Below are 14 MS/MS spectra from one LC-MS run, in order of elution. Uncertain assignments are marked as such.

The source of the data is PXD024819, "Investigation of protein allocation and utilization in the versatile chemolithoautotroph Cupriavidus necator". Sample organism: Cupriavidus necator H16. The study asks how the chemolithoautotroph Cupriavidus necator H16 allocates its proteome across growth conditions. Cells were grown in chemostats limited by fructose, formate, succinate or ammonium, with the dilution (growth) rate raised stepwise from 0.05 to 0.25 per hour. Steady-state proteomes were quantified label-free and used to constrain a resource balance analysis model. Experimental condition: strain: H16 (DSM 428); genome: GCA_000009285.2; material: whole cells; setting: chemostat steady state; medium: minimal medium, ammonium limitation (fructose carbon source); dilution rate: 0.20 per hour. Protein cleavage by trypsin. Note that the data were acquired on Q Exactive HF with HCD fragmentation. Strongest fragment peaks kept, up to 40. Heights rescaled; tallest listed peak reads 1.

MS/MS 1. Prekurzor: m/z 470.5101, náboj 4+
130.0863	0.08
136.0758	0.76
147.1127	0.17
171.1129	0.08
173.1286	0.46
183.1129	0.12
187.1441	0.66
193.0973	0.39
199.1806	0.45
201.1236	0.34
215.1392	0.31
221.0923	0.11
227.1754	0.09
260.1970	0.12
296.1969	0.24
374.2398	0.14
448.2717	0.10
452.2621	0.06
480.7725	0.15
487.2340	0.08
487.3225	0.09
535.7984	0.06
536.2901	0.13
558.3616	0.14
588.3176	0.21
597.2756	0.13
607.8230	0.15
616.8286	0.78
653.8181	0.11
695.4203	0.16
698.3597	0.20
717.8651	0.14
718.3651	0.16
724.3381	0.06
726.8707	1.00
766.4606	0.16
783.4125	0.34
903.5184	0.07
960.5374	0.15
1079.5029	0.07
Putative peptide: VTIIGYGSQGHAHALNLK
Certainty: secure
Modifications: none
Formula: C84H135N25O24
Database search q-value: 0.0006
From protein: Ketol-acid reductoisomerase (NADP(+)) (ilvC, Q0KCU2)
Annotated peaks:
130.09  y1-NH3+
136.08  imm. Y
147.11  y1+
171.11  internal-IG
173.13  a2+
183.11  b2-H2O+
187.14  internal-TI-CO
193.10  internal-GY-CO
199.18  internal-II-CO
201.12  b2+
215.14  internal-TI
221.09  internal-GY
227.18  internal-II
260.20  y2+
296.20  b3-H2O+
374.24  y3+
452.26  y8++
480.77  y9++
487.32  y4+
536.29  y10-NH3++
558.36  y5+
588.32  y11++
607.82  y12-H2O++
616.83  y12++
695.42  y6+
698.36  y13++
717.87  y14-H2O++
718.37  y14-H2O++ iso1
726.87  y14++
766.46  y7+
783.41  y15++
903.52  y8+
960.54  y9+

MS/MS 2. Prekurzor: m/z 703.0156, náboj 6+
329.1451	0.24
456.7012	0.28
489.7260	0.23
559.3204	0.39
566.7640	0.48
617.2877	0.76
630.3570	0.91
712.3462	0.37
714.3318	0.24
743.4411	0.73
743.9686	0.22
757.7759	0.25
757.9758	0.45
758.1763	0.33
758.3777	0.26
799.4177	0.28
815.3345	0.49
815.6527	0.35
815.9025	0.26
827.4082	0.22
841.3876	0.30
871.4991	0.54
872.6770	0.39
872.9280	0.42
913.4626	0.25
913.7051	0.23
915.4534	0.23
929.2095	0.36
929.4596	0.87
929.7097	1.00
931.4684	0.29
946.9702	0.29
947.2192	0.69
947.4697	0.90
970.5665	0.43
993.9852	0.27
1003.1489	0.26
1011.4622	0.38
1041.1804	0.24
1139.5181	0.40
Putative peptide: VAAGEAGGITQHIGAYHVETDRGVITFLDTPGHEAFTAM(ox)R isolated at M+1
Certainty: uncertain
Annotated peaks:
489.73  y8++
566.76  y10++
617.29  y11++
712.35  y6+
827.41  y22+++
841.39  y7+
931.47  b19++
1003.15  y27+++

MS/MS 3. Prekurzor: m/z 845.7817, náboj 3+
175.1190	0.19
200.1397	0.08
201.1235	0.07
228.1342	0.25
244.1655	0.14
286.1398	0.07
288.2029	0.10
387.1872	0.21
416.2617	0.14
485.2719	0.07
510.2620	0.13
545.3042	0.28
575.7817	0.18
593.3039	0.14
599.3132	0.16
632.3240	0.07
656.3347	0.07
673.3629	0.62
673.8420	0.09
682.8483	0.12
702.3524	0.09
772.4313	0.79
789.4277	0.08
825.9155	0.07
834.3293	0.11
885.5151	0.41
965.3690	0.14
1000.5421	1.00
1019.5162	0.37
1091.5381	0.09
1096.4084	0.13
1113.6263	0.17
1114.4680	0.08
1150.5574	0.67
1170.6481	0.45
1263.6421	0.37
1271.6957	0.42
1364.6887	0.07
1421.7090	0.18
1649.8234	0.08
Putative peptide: VQVEHPVTEMITGIDIVQEQIR isolated at M+1
Certainty: secure
Modifications: none
Formula: C110H184N30O36S
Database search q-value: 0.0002
From protein: Biotin carboxylase (accC2, Q0K6X4)
Annotated peaks:
175.12  y1+
200.14  a2+
201.12  internal-VT
228.13  b2+
286.14  internal-GID
288.20  y2+
387.19  internal-TGID
416.26  y3+
510.26  b9++
545.30  y4+
575.78  b10++
593.30  b5+
632.32  b11++
656.33  y5-NH3+
673.36  y5+
673.84  b12-H2O++
682.85  b12++
702.35  b13-H2O++
772.43  y6+
789.43  b7+
885.52  y7+
1000.54  y8+
1019.52  b9+
1113.63  y9+
1150.56  b10+
1170.65  y10+
1263.64  b11+
1271.70  y11+
1364.69  b12+
1421.71  b13+
1649.82  b15+

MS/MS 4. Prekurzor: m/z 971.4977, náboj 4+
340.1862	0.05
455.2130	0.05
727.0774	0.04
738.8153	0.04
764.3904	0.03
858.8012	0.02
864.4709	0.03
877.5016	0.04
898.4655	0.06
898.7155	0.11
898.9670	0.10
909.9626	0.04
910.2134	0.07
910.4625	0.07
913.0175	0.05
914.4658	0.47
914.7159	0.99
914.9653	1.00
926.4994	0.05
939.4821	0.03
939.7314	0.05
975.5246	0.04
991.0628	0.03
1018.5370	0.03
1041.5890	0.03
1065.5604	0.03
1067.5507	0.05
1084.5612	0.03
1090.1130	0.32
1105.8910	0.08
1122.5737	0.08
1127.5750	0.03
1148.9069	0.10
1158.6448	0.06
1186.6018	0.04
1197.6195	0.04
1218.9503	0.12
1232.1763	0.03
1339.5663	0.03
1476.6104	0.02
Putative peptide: AGVPLEDM(ox)EFWQFHPTGVAGAGVLITEGVRGEGGILR isolated at M+1
Certainty: probable
Modifications: oxidation on M8
Formula: C174H269N47O52S
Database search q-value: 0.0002
From protein: Succinate dehydrogenase flavoprotein subunit (sdhA, Q0K8F9)
Annotated peaks:
340.19  internal-PLE
455.21  internal-PLED
727.08  y23+++
864.47  y26+++
877.50  y18++
913.02  y19++
914.47  y34++++
914.72  y34++++ iso1
914.97  y34++++ iso2
926.50  y27+++
975.52  y28+++
991.06  y21++
1018.54  y29+++
1041.59  y22++
1067.55  y30+++
1090.11  y23++
1105.89  y31+++
1148.91  y32+++
1158.64  y24++
1186.60  y33+++
1218.95  y34+++
1232.18  y25++

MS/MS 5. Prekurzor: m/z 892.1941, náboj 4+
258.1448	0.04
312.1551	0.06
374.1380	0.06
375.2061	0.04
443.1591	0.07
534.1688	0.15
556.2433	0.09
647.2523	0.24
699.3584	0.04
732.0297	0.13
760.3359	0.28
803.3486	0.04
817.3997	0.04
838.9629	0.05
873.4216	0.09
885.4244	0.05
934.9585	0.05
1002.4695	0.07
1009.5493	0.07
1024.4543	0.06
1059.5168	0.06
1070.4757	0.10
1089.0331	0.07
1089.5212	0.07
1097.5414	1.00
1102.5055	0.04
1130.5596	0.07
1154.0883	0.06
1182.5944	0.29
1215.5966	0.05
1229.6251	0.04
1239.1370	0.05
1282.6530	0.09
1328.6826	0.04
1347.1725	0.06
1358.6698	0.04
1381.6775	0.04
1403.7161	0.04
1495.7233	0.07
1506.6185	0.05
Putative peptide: (+26)-SEMC(cam)LILESLGIPVEVHHHEVAGQGQNEIGTR
Certainty: probable
Modifications: an acetaldehyde adduct on the N-terminus and carbamidomethylation on C4
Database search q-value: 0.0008
From protein: Glutamine synthetase (glnA1, Q0K990)
Annotated peaks:
258.14  internal-SLG
374.14  b3+
534.17  b4+
647.25  b5+
699.36  internal-PVEVHH
732.03  y20+++
760.34  b6+
873.42  b7+
885.42  y16++
934.96  y17++
1002.47  b8+
1059.52  y10+
1089.03  y20-NH3++
1097.54  y20++
1130.56  y11+
1154.09  y21++
1182.59  y22++
1229.63  y12+
1239.14  y23++
1347.17  y25++
1358.67  y13+
1403.72  y26++
1495.72  y14+

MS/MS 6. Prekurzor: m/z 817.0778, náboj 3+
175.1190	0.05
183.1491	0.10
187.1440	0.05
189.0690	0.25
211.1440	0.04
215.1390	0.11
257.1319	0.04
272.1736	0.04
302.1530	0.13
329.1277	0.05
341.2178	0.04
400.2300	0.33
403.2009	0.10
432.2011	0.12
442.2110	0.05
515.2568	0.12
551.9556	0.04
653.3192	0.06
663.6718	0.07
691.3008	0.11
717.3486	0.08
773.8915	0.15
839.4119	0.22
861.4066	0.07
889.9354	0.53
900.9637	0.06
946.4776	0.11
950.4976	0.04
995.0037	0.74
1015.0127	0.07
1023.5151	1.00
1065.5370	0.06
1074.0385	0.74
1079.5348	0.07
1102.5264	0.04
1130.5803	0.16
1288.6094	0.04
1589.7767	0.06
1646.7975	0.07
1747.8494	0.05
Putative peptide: GMLTGPITMLQWSFVRDDQPR isolated at M+1
Certainty: secure
Modifications: none
Formula: C108H170N30O31S2
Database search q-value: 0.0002
From protein: 5-methyltetrahydropteroyltriglutamate--homocysteine methyltransferase (metE, Q0K0V6)
Annotated peaks:
175.12  y1+
183.15  internal-PI-CO
187.14  internal-LT-CO
189.07  b2+
211.14  internal-PI
215.14  internal-LT
272.17  y2+
302.15  b3+
400.23  y3+
403.20  b4+
442.21  b5-H2O+
515.26  y4+
653.32  y10++
717.35  y11++
773.89  y12++
839.41  y13++
889.94  y14++
900.96  b16-H2O++
946.48  y15++
995.00  y16++
1023.52  y17++
1074.04  y18++
1102.53  y9-NH3+
1130.58  y19++
1288.61  y10-NH3+

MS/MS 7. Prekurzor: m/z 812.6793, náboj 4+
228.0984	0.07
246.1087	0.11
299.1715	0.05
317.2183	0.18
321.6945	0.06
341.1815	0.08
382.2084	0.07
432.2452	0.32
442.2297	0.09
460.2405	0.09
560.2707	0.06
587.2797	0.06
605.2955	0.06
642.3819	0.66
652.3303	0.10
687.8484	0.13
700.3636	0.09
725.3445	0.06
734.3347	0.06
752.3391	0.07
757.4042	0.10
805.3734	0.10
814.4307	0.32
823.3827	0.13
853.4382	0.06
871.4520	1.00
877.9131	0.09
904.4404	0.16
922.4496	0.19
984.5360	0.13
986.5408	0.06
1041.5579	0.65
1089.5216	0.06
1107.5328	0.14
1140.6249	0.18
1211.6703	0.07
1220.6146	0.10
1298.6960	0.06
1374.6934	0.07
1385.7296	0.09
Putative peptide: SGTLTYEAVGQLTALGLGQSSAVGIGGDPIN(deam)GLK isolated at M+2
Certainty: probable
Modifications: deamidation on N31
Formula: C141H233N37O50
From protein: Succinate--CoA ligase [ADP-forming] subunit alpha (sucD, Q0KE74)
Annotated peaks:
228.10  b3-H2O+
246.11  b3+
299.17  internal-GQL
317.22  y3+
321.69  y6++
341.18  b4-H2O+
432.25  y4+
442.23  b5-H2O+
460.24  b5+
605.30  b6-H2O+
642.38  y6+
734.33  b7-H2O+
752.34  b7+
757.40  y7+
805.37  b8-H2O+
814.43  y8+
823.38  b8+
853.44  y9-H2O+
871.45  y9+
904.44  b9-H2O+
922.45  b9+
984.54  y10+
1041.56  y11+
1089.52  b11-H2O+
1107.53  b11+
1140.62  y12+
1211.67  y13+
1220.61  b12+
1298.70  y14+
1374.69  b14-H2O+
1385.73  y15+

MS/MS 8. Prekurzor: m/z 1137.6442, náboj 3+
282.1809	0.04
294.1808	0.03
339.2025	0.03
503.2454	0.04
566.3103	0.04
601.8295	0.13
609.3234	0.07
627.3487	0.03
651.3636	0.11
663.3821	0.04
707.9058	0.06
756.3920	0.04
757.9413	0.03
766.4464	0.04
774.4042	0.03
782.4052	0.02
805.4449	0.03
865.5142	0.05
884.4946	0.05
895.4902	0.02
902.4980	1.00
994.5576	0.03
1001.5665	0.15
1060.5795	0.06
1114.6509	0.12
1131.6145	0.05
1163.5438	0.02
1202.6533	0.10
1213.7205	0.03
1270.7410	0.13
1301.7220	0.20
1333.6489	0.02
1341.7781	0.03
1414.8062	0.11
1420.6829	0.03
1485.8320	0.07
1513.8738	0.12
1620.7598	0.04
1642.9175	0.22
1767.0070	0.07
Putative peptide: ILALHDPSNVAAVIVEPLAGSAGVLVPPVGYLEK isolated at M+2
Certainty: secure
Modifications: none
Formula: C158H258N38O45
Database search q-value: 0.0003
From protein: Aspartate aminotransferase family protein (aptA, Q0KEZ8)
Annotated peaks:
282.18  internal-PLA
294.18  internal-VPP
339.20  internal-PLAG
566.31  b11++
601.83  b12++
609.32  y5+
627.35  internal-PPVGYL
651.36  b13++
663.38  b6+
707.91  b14++
805.44  y7+
884.49  y8-H2O+
902.50  y8+
1001.57  y9+
1060.58  b10+
1114.65  y10+
1131.61  b11+
1202.65  b12+
1213.72  y11+
1270.74  y12+
1301.72  b13+
1341.78  y13+
1414.81  b14+
1485.83  y15+
1513.87  b15+
1642.92  b16+
1767.01  y18+

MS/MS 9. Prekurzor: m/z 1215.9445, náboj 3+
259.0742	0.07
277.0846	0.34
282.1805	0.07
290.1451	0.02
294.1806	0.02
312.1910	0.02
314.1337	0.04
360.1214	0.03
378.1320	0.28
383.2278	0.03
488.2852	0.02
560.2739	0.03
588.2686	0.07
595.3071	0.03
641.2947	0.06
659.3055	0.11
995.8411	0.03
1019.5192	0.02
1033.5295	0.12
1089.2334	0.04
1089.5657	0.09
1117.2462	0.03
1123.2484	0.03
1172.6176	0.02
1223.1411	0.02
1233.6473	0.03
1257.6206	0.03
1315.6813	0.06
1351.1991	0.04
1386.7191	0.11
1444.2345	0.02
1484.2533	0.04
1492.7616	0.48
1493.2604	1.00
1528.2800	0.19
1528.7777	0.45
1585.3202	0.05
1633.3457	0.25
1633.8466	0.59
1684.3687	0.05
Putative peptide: M(ox)ETPIAPDAAGQTGWNLLREELSLPAAVLYEDR isolated at M+3
Certainty: probable
Modifications: oxidation on M1
Formula: C160H252N42O53S
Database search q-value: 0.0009
From protein: Amino acid aldolase or racemase (H16_B1211, Q0K1X3)
Annotated peaks:
259.07  b2-H2O+
277.08  b2+
282.18  internal-PIA
290.15  y2+
294.18  internal-TPI-H2O
312.19  internal-TPI
314.13  b3-CH4SO+
360.12  b3-H2O+
378.13  b3+
383.23  internal-TPIA
560.27  a5+
588.27  b5+
595.31  b6-CH4SO+
641.29  b6-H2O+
659.31  b6+
1033.53  y9+
1089.23  y30+++
1089.57  y30+++ iso1
1172.62  y20++
1223.14  y21++
1233.65  y11+
1315.68  y23++
1351.20  y24++
1386.72  y25++
1444.23  y26++
1484.25  y27-NH3++
1492.76  y27++
1493.26  y27++ iso1
1528.28  y28++
1528.78  y28++ iso1
1633.35  y30++
1633.85  y30++ iso1

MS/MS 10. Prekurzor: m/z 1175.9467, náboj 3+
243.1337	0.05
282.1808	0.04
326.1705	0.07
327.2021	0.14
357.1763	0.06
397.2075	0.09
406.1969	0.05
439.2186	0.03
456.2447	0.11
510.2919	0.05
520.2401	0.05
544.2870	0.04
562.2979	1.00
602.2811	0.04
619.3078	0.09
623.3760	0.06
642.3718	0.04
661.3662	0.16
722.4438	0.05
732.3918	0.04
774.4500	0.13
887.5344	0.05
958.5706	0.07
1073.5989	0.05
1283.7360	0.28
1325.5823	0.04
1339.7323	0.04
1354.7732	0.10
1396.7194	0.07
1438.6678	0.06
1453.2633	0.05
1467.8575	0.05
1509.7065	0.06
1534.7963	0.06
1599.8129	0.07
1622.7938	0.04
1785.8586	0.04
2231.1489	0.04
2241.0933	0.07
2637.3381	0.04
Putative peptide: VNIEYIDSEELESGHLEVLAPLDAILVPGGFGK isolated at M+2
Certainty: probable
Modifications: none
Formula: C160H251N37O52
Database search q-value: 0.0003
From protein: CTP synthase (pyrG, Q0KCE5)
Annotated peaks:
243.13  internal-IE
282.18  internal-LAP
326.17  internal-PLD
327.20  b3+
357.18  internal-NIE
397.21  internal-APLD
406.20  internal-IEY
439.22  b4-NH3+
456.24  b4+
510.29  internal-PLDAI
520.24  internal-NIEY
562.30  y6+
602.28  b5-NH3+
619.31  b5+
623.38  internal-PLDAIL
642.37  y13++
661.37  y7+
732.39  b6+
774.45  y8+
887.53  y9+
958.57  y10+
1073.60  y11+
1283.74  y13+
1354.77  y14+
1396.72  y27++
1453.26  y28++
1467.86  y15+
1534.80  y29++
2241.09  b20+

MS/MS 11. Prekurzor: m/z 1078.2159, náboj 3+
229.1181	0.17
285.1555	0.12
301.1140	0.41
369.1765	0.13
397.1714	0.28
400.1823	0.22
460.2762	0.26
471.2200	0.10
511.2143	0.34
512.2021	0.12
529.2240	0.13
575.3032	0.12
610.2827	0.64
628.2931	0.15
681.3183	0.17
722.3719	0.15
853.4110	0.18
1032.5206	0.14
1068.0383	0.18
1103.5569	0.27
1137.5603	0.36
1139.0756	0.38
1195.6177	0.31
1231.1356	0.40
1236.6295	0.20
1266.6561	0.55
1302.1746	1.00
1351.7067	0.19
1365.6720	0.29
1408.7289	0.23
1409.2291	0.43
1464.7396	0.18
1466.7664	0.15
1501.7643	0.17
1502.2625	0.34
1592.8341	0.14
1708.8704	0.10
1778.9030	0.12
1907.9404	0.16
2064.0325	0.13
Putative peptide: EVN(deam)ANVAAALAAAGVEADKVEVGNIMFDLEAK isolated at M+2
Certainty: probable
Modifications: deamidation on N3
Formula: C140H228N36O49S
From protein: Polyribonucleotide nucleotidyltransferase (pnp, Q0KCT4)
Annotated peaks:
229.12  b2+
285.16  internal-ANV
301.11  internal-N(deam)AN
397.17  b4-H2O+
400.18  internal-VN(deam)AN
460.28  y4+
511.21  b5-H2O+
512.20  b5-NH3+
529.22  b5+
575.30  y5+
610.28  b6-H2O+
628.29  b6+
681.32  b7-H2O+
722.37  y6+
853.41  y7+
1032.52  y19++
1068.04  y20++
1103.56  y21++
1137.56  y10+
1139.08  y22++
1195.62  y23++
1231.14  y24++
1236.63  y11+
1266.66  y25++
1302.17  y26++
1351.71  y27++
1365.67  y12+
1408.73  y28++
1409.23  y28++ iso1
1464.74  y13+
1501.76  y30++
1502.26  y30++ iso1
1592.83  y14+
1778.90  y16+
1907.94  y17+
2064.03  y19+

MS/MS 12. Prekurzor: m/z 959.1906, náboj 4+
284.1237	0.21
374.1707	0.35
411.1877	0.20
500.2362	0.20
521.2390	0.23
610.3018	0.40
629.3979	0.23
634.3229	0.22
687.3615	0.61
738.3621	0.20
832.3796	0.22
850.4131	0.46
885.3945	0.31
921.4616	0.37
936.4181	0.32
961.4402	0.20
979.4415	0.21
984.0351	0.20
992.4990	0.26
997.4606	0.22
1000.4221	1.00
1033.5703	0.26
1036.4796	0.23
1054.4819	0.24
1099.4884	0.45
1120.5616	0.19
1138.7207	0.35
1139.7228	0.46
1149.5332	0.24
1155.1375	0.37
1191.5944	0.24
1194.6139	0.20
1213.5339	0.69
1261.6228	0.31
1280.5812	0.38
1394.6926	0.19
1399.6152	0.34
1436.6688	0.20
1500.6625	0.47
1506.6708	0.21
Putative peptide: STGLGDTAFFGPEPEFFIFDGVTWNVDM(ox)QGC(cam)FVK isolated at M+2
Certainty: probable
Modifications: oxidation on M28 and carbamidomethylation on C31
Formula: C177H247N39O53S2
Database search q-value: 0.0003
From protein: Glutamine synthetase (glnA1, Q0K990)
Annotated peaks:
284.12  internal-GPE
374.17  internal-PEF
521.24  internal-PEFF
610.30  y5+
634.32  internal-PEFFI
738.36  y6+
832.38  b9-H2O+
885.39  y7+
936.42  y8-CH4SO+
979.44  b10-H2O+
997.46  b10+
1000.42  y8+
1036.48  b11-H2O+
1054.48  b11+
1099.49  y9+
1149.53  y10-CH4SO+
1213.53  y10+
1280.58  b13+
1399.62  y11+
1436.67  y12-CH4SO+
1500.66  y12+
1506.67  b15+

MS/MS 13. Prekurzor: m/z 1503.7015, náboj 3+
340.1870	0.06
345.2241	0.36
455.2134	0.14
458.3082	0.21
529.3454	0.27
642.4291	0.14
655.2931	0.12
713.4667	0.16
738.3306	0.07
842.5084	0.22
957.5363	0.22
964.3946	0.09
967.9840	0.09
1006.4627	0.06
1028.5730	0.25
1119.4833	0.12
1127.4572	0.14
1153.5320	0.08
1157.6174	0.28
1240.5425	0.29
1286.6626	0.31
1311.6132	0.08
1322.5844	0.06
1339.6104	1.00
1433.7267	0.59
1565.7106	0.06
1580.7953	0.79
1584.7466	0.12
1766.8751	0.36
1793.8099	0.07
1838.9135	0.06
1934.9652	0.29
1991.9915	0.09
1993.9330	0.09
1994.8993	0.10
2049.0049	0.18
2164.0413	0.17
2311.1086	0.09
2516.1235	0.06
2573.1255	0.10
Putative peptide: WFDTNYHYLVPELDAETTFDGGPAWFFEEADEALALGLR isolated at M+3
Certainty: secure
Modifications: none
Formula: C211H289N47O64
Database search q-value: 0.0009
From protein: 5-methyltetrahydropteroyltriglutamate--homocysteine methyltransferase (metE, Q0K0V6)
Annotated peaks:
340.19  internal-PEL
345.22  y3+
455.21  internal-PELD
458.31  y4+
529.35  y5+
642.43  y6+
655.29  internal-PELDAE
713.47  y7+
842.51  y8+
957.54  y9+
964.39  b7+
967.98  y17++
1028.57  y10+
1127.46  b8+
1157.62  y11+
1240.54  b9+
1286.66  y12+
1311.61  a10+
1322.58  b10-NH3+
1339.61  b10+
1433.73  y13+
1565.71  b12+
1580.80  y14+
1766.88  y15+
1793.81  b14+
1934.97  y17+
1991.99  y18+
2049.00  y19+
2164.04  y20+
2311.11  y21+

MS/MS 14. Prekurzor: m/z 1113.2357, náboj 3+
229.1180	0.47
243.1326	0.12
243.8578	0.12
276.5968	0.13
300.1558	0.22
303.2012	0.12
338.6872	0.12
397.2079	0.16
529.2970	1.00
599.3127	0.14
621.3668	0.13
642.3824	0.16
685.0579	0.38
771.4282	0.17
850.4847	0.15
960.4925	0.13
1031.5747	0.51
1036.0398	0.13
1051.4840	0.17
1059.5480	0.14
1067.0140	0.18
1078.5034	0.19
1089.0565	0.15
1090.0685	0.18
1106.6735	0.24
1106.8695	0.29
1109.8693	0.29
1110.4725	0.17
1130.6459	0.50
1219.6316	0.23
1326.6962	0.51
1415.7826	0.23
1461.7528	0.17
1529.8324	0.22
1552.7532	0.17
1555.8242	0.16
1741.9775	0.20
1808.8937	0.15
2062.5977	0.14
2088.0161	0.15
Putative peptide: VEADGTLTIGITDHAQ(deam)DALGDIVFLELPEVGK
Certainty: probable
Modifications: deamidation on Q16
Formula: C148H237N35O52
From protein: Glycine cleavage system H protein (gcvH, Q0K5P4)
Annotated peaks:
229.12  b2+
243.13  internal-LE
300.16  b3+
303.20  y3+
529.30  y5+
642.38  y6+
771.43  y7+
1031.57  y9+
1130.65  y10+
1219.63  y23++
1326.70  y25++
1415.78  y13+